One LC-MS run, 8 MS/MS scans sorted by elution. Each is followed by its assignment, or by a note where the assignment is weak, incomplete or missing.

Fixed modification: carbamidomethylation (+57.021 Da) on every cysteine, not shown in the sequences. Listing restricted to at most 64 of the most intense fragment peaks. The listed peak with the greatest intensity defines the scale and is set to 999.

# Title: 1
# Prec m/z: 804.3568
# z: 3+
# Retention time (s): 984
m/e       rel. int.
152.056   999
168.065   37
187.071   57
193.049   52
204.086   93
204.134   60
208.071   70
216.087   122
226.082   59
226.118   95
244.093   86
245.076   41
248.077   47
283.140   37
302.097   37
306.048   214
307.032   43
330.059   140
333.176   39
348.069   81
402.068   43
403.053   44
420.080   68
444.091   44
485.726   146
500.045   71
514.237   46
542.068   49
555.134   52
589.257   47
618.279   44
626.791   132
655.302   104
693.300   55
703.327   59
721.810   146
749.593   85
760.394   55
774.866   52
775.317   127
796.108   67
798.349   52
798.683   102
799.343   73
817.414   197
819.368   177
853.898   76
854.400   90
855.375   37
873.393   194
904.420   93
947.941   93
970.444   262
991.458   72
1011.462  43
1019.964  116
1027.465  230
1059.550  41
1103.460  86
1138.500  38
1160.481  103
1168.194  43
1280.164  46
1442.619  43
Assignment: AGDEGSSTTGGSSEENKGPSGSAVSR, 90%
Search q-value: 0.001
Peak labels:
b3-H2O: 226.082
b3: 244.093
y8: 760.394
y16^2: 774.866
prec-H2O^3: 798.349
prec-NH3^3: 798.683
y9: 817.414
y18^2: 853.898
y18^2 M+1: 854.400
y19^2: 904.420
y20^2: 947.941
y21^2: 991.458
y22-NH3^2: 1011.462
y22^2: 1019.964
y11: 1059.550

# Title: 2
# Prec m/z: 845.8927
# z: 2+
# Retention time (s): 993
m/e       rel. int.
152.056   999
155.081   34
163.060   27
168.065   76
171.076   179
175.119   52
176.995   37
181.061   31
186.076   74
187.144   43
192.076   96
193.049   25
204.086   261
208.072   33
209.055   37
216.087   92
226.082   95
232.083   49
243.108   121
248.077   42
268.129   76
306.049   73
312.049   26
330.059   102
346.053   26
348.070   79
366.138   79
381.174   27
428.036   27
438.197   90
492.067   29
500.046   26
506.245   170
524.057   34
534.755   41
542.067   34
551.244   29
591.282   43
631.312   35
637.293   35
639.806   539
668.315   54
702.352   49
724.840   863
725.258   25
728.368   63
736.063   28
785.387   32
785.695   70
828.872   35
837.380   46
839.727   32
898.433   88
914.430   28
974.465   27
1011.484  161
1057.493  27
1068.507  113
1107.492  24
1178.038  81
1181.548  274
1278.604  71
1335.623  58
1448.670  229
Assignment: NQP(+15.99)GPP(+15.99)GP(+15.99)P(+15.99)GPP(+15.99)GSAGAR, 75%
Peak labels:
internal GP: 155.081
internal P(+15.99)G: 171.076
y1: 175.119
b2-NH3: 226.082
b2: 243.108
internal P(+15.99)GP: 268.129
internal P(+15.99)GPP(+15.99): 381.174
internal P(+15.99)GPP(+15.99)G: 438.197
y11^2: 506.245
y12^2: 534.755
internal P(+15.99)GPP(+15.99)GP(+15.99): 551.244
y13^2: 591.282
y7: 631.312
y14^2: 639.806
y15^2: 668.315
y16^2: 724.840
y8: 728.368
y9: 785.387
prec-NH3^2: 837.380
y10: 898.433
y11: 1011.484
y12: 1068.507
y13: 1181.548
y14: 1278.604
y15: 1335.623
y16: 1448.670

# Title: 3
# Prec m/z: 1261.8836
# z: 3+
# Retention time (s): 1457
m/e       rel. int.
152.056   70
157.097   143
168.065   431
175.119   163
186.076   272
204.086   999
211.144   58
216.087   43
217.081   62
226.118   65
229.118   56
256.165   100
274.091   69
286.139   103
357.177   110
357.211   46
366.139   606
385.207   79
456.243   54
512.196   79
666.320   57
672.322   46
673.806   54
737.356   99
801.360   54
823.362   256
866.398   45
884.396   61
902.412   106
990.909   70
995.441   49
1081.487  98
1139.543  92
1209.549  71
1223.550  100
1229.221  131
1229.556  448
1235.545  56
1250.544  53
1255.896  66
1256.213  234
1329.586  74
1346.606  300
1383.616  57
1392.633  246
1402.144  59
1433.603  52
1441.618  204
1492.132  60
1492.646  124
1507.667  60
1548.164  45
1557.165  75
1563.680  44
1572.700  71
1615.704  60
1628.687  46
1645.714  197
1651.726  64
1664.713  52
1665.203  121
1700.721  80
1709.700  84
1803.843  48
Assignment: no reliable match

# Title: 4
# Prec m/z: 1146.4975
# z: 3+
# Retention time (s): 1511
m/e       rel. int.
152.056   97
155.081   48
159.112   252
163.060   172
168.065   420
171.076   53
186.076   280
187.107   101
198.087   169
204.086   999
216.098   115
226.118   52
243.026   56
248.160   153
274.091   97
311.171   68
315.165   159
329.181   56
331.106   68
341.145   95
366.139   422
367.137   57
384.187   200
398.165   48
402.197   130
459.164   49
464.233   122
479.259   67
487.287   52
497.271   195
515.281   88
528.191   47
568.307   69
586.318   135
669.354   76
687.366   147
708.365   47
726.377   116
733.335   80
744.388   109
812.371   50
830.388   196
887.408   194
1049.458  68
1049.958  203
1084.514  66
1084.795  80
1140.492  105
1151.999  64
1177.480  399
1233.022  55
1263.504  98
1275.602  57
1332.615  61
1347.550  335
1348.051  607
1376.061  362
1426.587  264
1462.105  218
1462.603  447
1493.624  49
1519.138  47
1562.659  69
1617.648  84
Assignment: SVQSLATGPAGDP(+15.99)GCQTCAACGPGPHGPPGDTDTK, 35%
Peak labels:
internal GP: 155.081
a2: 159.112
internal P(+15.99)G: 171.076
b2: 187.107
internal QS-H2O: 198.087
internal QS: 216.098
internal GPA: 226.118
y2: 248.160
internal QSL-H2O: 311.171
b3: 315.165
internal QSL: 329.181
internal P(+15.99)GC: 331.106
internal PAGD: 341.145
b4-H2O: 384.187
b4: 402.197
internal P(+15.99)GCQ: 459.164
y4: 464.233
a5: 487.287
b5-H2O: 497.271
b5: 515.281
b6-H2O: 568.307
b6: 586.318
b7-H2O: 669.354
b7: 687.366
b8-H2O: 726.377
y7: 733.335
b8: 744.388
y8-H2O: 812.371
y8: 830.388
y9: 887.408
prec-H2O^3: 1140.492
y23^2: 1177.480
y25^2: 1263.504
y13: 1275.602
y14: 1332.615
y27^2: 1347.550
y27^2 M+1: 1348.051
y28^2: 1376.061
y29^2: 1426.587
y30^2: 1462.105
y30^2 M+1: 1462.603

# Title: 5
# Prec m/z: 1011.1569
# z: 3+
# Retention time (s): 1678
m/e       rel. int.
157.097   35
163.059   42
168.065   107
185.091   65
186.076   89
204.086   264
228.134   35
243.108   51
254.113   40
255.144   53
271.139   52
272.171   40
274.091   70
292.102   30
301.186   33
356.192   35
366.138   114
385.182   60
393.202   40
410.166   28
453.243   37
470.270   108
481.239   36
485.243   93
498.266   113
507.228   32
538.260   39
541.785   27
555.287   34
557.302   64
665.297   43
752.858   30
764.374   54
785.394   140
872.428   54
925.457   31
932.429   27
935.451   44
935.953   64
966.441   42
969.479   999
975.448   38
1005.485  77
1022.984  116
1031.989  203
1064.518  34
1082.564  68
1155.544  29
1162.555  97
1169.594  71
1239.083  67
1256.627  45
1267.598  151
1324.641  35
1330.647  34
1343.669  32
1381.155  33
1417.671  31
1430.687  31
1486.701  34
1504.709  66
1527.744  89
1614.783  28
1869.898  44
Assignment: AAQNLGPASGHGTPASSPSSSSLPSPMSPTPR, 99%
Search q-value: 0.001
Peak labels:
internal SP-CO: 157.097
internal SP: 185.091
internal NL: 228.134
internal QN: 243.108
b3-NH3: 254.113
y2-NH3: 255.144
b3: 271.139
y2: 272.171
y3-NH3: 356.192
b4: 385.182
y7^2: 393.202
y4-NH3: 453.243
y4: 470.270
b5-NH3: 481.239
y9^2: 485.243
b5: 498.266
internal PASGHG: 507.228
b6-NH3: 538.260
y10^2: 541.785
b6: 555.287
y5: 557.302
b17^2: 752.858
y15^2: 764.374
y7: 785.394
y8: 872.428
y19^2: 935.451
y19^2 M+1: 935.953
b22-H2O^2: 966.441
y9: 969.479
b22^2: 975.448
prec-NH3^3: 1005.485
b23-H2O^2: 1022.984
b23^2: 1031.989
y10: 1082.564
b13: 1162.555
y11: 1169.594
y26^2: 1239.083
y12: 1256.627
y27^2: 1267.598
b15: 1330.647
y13: 1343.669
y29^2: 1381.155
b16: 1417.671
y14: 1430.687
b17-H2O: 1486.701
b17: 1504.709
y15: 1527.744
y16: 1614.783
y19: 1869.898

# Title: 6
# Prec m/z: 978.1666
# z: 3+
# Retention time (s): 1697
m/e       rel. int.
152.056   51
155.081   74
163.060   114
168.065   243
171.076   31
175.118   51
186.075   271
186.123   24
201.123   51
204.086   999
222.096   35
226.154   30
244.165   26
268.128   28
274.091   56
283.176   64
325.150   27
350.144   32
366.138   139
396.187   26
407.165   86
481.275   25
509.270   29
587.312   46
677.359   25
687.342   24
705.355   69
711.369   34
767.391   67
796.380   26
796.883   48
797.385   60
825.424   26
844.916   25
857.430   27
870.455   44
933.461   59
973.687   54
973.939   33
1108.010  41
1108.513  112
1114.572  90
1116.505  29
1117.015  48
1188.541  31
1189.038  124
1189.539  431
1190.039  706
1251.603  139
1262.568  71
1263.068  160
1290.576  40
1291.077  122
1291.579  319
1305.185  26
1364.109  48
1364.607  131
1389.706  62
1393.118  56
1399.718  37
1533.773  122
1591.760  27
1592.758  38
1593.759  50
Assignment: GPP(+15.99)GPP(+15.99)GIP(+15.99)GPAGISVPGKP(+15.99)GQQGPTGAP(+15.99)GPR, 30%
Peak labels:
b2: 155.081
y1: 175.118
b3: 268.128
b4: 325.150
a8: 677.359
b8-H2O: 687.342
b8: 705.355
y16^2: 767.391
y9: 825.424
y24^2: 1114.572
y13: 1251.603
y30^2: 1389.706
b16: 1399.718
y16: 1533.773

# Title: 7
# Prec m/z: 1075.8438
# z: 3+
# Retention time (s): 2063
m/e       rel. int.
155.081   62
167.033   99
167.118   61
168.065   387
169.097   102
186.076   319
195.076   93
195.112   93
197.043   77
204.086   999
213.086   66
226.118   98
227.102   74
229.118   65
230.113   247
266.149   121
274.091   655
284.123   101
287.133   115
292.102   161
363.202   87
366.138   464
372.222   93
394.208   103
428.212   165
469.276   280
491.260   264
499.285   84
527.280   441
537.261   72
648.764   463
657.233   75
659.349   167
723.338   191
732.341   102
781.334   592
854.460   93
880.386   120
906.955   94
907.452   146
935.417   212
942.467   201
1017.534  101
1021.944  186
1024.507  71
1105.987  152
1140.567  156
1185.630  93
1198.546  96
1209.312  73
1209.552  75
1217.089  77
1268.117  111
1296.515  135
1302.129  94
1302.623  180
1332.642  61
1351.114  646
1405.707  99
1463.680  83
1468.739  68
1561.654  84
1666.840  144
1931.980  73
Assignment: TQGFEETGDTLYAPYSTHFQLQNQPPQK, 85%
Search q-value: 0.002
Peak labels:
b2-NH3: 213.086
b2: 230.113
b3: 287.133
y3: 372.222
y4: 469.276
y15^2: 906.955
y15^2 M+1: 907.452
y16^2: 942.467
y21^2: 1217.089

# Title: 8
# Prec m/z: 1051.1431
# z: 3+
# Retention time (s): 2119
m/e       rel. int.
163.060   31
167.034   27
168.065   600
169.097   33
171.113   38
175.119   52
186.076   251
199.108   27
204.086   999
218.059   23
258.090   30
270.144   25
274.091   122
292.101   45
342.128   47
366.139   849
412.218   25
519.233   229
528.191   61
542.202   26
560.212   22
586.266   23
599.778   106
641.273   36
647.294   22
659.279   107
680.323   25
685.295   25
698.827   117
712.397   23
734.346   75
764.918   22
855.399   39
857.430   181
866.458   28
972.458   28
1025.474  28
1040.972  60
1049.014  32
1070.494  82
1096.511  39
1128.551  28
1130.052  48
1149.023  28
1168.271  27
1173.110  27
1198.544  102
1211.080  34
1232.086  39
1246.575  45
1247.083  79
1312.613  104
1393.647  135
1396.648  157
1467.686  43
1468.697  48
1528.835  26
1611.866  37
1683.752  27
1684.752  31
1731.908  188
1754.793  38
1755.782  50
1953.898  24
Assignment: GCGLGDVPVSQPCGEGIAPTPEDPLQPSCR at M+1, 80%; or GCGLGDVPVSQ(+0.98)PCGEGIAPTPEDPLQPSCR, 5%
Deamidation and a 13C precursor both add about 1 Da.
Peak labels for the leading candidate:
y1: 175.119
b2: 218.059
internal APT: 270.144
internal PED: 342.128
internal PVSQ: 412.218
y4: 519.233
b6-H2O: 542.202
b6: 560.212
y10^2: 599.778
b7-H2O: 641.273
y5: 647.294
b7: 659.279
internal PEDPLQ: 680.323
y12^2: 698.827
y13^2: 734.346
b9: 855.399
y7: 857.430
y8: 972.458
y19^2: 1040.972
b11: 1070.494
y10: 1198.544
y23^2: 1246.575
y23^2 M+1: 1247.083
y12: 1396.648
y13: 1467.686
y13 M+1: 1468.697
b17: 1683.752
b17 M+1: 1684.752
b18: 1754.793
b18 M+1: 1755.782

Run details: Proteolysis: trypsin. The method of fragmentation was HCD.